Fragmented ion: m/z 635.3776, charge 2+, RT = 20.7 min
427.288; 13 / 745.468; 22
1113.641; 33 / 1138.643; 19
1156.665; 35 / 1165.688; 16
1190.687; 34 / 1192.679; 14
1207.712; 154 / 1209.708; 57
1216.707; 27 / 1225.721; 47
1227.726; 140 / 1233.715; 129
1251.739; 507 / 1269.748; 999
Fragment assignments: [(1269.748, "prec"), (1113.641, "y9"), (745.468, "y6"), (1138.643, "b9")]
Possible peptides:
1) RPRDTRRISL (prob. 0.90)
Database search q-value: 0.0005
Protein: Piezo-type mechanosensitive ion channel component 1 (PIEZO1, Q92508)
Location: 1862-1871
Residues the ladder does not order: P2-D4, T5-S9

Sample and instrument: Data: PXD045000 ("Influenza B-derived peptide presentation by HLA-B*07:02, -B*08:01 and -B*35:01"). Sample: Homo sapiens. The sample: strain: C1R.B*07:02; material: B-lymphoblastoid cells; genotype: transfected with HLA-B*07:02; treatment: uninfected; extract: HLA class I peptides immunopurified with W6/32 antibody; fraction: pool 3. The spectra come from peptides that were not subjected to protease digestion. What were the spectra measured on? Q Exactive.